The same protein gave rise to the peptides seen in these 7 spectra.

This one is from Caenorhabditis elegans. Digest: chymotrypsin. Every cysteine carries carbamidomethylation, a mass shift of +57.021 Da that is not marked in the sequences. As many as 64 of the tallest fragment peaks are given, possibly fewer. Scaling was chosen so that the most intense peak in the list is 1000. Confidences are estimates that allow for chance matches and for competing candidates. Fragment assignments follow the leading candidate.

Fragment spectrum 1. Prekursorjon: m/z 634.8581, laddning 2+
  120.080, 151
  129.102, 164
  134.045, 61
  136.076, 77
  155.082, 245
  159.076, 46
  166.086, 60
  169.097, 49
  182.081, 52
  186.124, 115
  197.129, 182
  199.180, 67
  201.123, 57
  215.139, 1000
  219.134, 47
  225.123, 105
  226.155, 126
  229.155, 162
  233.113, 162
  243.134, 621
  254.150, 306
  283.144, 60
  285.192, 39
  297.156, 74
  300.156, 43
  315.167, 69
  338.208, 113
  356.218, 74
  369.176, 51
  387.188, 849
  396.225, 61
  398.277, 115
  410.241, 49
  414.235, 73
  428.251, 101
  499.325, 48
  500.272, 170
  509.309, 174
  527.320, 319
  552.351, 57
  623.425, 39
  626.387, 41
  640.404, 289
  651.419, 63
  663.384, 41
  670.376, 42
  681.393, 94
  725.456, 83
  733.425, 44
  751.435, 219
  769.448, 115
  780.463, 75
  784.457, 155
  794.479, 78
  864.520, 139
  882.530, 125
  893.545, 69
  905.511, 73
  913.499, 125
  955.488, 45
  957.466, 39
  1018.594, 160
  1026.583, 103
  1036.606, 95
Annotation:
134.045,y1
233.113,y2
387.188,y4
500.272,y5
784.457,y8
913.499,y9
1026.583,y10
243.134,b2
356.218,b3
670.376,b6
769.448,b7
882.530,b8
1036.606,b10
369.176,y4-H2O
225.123,b2-H2O
338.208,b3-H2O
751.435,b7-H2O
864.520,b8-H2O
1018.594,b10-H2O
215.139,a2
155.082,int. PG
186.124,int. GK
254.150,int. PGV
285.192,int. GKV
297.156,int. EGK-H2O
300.156,int. LEG
315.167,int. EGK
398.277,int. GKVL
414.235,int. EGKV
428.251,int. LEGK
Call: ELLEGKVLPGVD
Confidence: 0.99

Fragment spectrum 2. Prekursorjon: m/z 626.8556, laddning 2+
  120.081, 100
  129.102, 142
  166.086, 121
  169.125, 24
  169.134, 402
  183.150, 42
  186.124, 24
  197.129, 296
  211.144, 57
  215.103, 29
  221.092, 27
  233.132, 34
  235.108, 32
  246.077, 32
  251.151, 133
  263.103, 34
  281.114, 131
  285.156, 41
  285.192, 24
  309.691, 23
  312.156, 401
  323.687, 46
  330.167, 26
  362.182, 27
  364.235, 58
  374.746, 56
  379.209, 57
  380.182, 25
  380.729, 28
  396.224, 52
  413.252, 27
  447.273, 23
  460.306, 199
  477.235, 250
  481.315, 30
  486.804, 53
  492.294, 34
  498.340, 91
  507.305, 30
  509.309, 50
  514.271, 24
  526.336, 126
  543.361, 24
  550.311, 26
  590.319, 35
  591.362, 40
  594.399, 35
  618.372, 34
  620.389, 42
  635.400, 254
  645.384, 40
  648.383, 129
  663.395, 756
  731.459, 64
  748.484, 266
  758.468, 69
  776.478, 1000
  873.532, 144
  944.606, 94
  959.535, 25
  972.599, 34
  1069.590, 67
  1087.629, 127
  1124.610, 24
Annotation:
166.086,y1
281.114,y2
380.182,y3
477.235,y4
590.319,y5
1124.610,y10
186.124,b2
285.192,b3
413.252,b4
526.336,b5
663.395,b6
776.478,b7
873.532,b8
972.599,b9
486.804,b9^2
1087.629,b10
263.103,y2-H2O
396.224,b4-NH3
509.309,b5-NH3
645.384,b6-H2O
323.687,b6-NH3^2
758.468,b7-H2O
498.340,a5
635.400,a6
748.484,a7
944.606,a9
169.134,int. PV-CO
183.150,int. LP-CO
197.129,int. PV
211.144,int. LP
215.103,int. VD
251.151,int. IH
285.156,int. GVQ
312.156,int. PVD
364.235,int. IHL
379.209,int. QIH
447.273,int. HLPV
492.294,int. QIHL
120.081,Imm-F
Call: KGVQIHLPVDF
Confidence: 0.99

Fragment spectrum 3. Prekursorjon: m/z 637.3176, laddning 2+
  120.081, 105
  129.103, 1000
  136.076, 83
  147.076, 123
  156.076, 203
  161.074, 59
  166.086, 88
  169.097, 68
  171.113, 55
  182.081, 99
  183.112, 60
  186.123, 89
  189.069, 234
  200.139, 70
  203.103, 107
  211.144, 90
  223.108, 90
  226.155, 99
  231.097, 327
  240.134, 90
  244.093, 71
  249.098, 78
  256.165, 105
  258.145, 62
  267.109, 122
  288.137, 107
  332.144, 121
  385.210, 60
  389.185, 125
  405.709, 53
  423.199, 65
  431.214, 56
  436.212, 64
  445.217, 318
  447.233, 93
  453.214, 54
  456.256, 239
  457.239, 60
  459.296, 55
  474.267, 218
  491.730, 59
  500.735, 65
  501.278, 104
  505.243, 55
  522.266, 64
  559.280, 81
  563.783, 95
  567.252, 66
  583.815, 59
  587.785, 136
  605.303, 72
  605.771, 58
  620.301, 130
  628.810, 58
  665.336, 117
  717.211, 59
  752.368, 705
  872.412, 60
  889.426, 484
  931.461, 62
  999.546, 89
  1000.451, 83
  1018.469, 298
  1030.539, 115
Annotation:
166.086,y1
223.108,y2
665.336,y6
752.368,y7
889.426,y8
445.217,y8^2
1018.469,y9
587.785,y11^2
256.165,b3
385.210,b4
522.266,b5
447.233,b8^2
436.212,y8-H2O^2
1000.451,y9-H2O
500.735,y9-H2O^2
129.103,a2
628.810,prec-NH3^2
249.098,int. EH-H2O
267.109,int. EH
423.199,int. GVEH
120.081,Imm-F
Call: VGVEHSQRASGF
Confidence: 0.99

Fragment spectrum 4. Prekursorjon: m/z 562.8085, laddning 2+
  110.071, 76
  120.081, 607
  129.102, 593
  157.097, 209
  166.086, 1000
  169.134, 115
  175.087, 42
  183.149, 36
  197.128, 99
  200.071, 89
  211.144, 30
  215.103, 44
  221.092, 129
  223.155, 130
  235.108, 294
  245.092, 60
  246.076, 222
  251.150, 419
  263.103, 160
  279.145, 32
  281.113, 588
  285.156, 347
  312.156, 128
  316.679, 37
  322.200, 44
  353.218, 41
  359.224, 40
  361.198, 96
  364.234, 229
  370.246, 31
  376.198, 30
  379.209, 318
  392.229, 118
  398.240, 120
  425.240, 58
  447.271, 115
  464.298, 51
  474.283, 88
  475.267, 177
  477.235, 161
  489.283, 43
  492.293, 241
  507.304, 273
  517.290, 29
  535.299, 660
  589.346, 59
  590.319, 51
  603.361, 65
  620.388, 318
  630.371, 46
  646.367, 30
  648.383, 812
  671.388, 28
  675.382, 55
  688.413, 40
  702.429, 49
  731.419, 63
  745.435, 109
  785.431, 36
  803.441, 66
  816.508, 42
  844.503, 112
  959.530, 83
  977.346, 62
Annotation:
166.086,y1
281.113,y2
477.235,y4
590.319,y5
157.097,b2
285.156,b3
398.240,b4
535.299,b5
648.383,b6
745.435,b7
844.503,b8
959.530,b9
263.103,y2-H2O
517.290,b5-H2O
630.371,b6-H2O
129.102,a2
370.246,a4
507.304,a5
620.388,a6
816.508,a8
169.134,int. PV-CO
183.149,int. LP-CO
197.128,int. PV
211.144,int. LP
215.103,int. VD
223.155,int. IH-CO
251.150,int. IH
312.156,int. PVD
364.234,int. IHL
379.209,int. QIH
425.240,int. LPVD
447.271,int. HLPV
492.293,int. QIHL
110.071,Imm-H
120.081,Imm-F
Call: GVQIHLPVDF
Confidence: 0.99

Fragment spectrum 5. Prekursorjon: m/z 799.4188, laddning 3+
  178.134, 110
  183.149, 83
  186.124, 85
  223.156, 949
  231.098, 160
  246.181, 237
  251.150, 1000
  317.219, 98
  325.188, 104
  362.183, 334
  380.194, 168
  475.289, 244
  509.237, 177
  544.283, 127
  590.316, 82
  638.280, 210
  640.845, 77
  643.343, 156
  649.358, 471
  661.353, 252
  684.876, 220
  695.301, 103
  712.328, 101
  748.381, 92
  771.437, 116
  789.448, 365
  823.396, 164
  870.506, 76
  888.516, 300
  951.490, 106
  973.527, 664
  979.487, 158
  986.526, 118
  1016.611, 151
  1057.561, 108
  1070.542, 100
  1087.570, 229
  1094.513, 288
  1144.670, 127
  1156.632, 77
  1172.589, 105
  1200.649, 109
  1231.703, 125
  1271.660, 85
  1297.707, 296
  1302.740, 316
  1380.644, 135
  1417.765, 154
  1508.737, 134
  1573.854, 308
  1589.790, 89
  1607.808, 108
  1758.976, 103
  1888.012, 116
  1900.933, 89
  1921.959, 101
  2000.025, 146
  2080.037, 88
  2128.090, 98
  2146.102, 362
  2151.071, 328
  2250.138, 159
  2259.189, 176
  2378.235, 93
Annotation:
246.181,y2
317.219,y3
475.289,y5
590.316,y6
661.353,y7
789.448,y8
888.516,y9
1016.611,y10
1144.670,y12
1231.703,y13
1302.740,y14
1417.765,y15
1573.854,y17
1758.976,y19
1888.012,y20
2146.102,y22
2259.189,y23
251.150,b2
380.194,b3
509.237,b4
638.280,b5
695.301,b6
823.396,b7
979.487,b9
1094.513,b10
1380.644,b14
1508.737,b15
1607.808,b16
1921.959,b19
2080.037,b21
2151.071,b22
2250.138,b23
643.343,y7-H2O
771.437,y8-H2O
870.506,y9-H2O
2000.025,y21-NH3
2128.090,y22-H2O
362.183,b3-H2O
1589.790,b16-H2O
223.156,a2
951.490,a9
186.124,int. GK
Call: HLEEEGKGVDASGAKVKADSAAVK
Confidence: 0.99

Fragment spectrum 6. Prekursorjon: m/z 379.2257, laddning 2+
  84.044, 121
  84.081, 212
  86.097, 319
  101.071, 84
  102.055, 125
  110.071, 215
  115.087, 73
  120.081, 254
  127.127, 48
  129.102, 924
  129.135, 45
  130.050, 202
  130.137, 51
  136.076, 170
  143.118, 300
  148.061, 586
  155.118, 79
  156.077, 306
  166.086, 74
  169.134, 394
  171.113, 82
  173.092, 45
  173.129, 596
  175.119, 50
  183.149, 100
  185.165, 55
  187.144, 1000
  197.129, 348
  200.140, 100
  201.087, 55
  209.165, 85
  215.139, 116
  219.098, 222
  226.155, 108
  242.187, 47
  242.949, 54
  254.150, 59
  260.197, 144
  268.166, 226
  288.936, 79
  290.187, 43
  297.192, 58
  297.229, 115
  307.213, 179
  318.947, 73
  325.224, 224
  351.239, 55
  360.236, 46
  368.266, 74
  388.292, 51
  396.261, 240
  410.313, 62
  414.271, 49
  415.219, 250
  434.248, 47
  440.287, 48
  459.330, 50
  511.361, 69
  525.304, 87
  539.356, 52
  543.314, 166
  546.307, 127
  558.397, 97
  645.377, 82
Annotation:
148.061,y1
219.098,y2
415.219,y4
543.314,y5
215.139,b2
440.287,b4
539.356,b5
130.050,y1-H2O
201.087,y2-H2O
525.304,y5-H2O
197.129,b2-H2O
325.224,b3-H2O
187.144,a2
511.361,a5
268.166,int. PVA
396.261,int. KPVA
84.044,Imm-E-H2O
84.081,Imm-K-NH3
86.097,Imm-L/I
102.055,Imm-E
Call: TLKPVAE
Confidence: 0.99

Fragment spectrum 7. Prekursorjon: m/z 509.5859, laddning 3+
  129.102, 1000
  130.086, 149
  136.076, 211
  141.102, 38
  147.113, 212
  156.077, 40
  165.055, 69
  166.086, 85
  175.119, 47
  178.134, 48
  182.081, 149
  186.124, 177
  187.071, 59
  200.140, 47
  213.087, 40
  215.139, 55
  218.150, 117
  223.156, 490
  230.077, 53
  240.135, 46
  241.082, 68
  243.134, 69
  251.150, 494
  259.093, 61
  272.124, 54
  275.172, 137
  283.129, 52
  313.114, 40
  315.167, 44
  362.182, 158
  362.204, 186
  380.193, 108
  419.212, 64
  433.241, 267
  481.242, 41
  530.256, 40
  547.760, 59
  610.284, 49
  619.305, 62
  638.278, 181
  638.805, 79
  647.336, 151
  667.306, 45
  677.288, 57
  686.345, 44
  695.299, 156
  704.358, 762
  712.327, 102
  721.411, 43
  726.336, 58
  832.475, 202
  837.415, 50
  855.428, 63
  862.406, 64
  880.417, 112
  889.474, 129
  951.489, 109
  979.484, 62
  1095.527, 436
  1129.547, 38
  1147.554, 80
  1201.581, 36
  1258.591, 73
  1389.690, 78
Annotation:
147.113,y1
218.150,y2
275.172,y3
362.204,y4
433.241,y5
647.336,y7
704.358,y8
889.474,y10
1147.554,y12
638.805,y13^2
1389.690,y14
251.150,b2
380.193,b3
638.278,b5
695.299,b6
880.417,b8
979.484,b9
547.760,b10^2
129.102,y1-H2O
130.086,y1-NH3
200.140,y2-H2O
530.256,y6-H2O
315.167,y7-H2O^2
686.345,y8-H2O
1129.547,y12-H2O
1258.591,y13-H2O
362.182,b3-H2O
677.288,b6-H2O
862.406,b8-H2O
481.242,b9-H2O^2
223.156,a2
610.284,a5
667.306,a6
951.489,a9
186.124,int. GK
187.071,int. EG
215.139,int. LE-CO
241.082,int. EE-H2O
243.134,int. LE
259.093,int. EE
272.124,int. GVD
Call: HLEEEGKGVDASGAK
Confidence: 0.99

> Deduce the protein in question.
Probable phosphoglycerate kinase (pgk-1, P91427).

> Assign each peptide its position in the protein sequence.
TLKPVAE (76-82), HLEEEGKGVDASGAK (124-138), HLEEEGKGVDASGAKVKADSAAVK (124-147), VGVEHSQRASGF (176-187), KGVQIHLPVDF (275-285), GVQIHLPVDF (276-285), ELLEGKVLPGVD (400-411).

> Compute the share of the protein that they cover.
Sequence coverage is 16% (66 of 417 residues).